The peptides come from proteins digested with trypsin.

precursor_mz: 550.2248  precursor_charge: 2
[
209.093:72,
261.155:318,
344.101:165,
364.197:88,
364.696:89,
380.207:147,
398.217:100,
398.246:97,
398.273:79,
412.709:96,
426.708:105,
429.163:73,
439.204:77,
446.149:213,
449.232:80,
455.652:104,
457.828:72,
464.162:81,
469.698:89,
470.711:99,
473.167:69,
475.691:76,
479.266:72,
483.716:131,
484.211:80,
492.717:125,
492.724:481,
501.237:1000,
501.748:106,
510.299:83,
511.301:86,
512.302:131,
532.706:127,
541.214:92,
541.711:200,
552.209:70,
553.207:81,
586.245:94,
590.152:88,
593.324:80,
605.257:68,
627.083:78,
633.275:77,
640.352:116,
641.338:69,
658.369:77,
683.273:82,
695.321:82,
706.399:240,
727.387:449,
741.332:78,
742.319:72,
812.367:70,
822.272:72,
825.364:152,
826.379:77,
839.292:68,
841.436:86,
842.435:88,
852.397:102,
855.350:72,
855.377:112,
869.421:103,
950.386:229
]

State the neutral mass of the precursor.
With 1.00728 as the proton mass, (m/z − 1.00728) × 2 = 1098.435 Da.

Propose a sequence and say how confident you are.
C[+57.0215]NS[+79.9663]FLHNK - very strong

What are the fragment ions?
{"261.155": "y2", "344.101": "b3-98", "364.197": "y6-98^2", "380.207": "y3-18", "398.217": "y3", "501.237": "p-98^2", "511.301": "y4", "541.214": "p-18^2", "541.711": "p-17^2", "641.338": "y5-17", "658.369": "y5", "727.387": "y6-98", "822.272": "b6-17", "825.364": "y6", "839.292": "b6", "841.436": "y7-98", "842.435": "y7-98 13C", "855.350": "b7-98"}

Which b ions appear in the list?
b6.

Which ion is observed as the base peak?
m/z 501.237, ion p-98^2, the whole peptide after loss of phosphoric acid.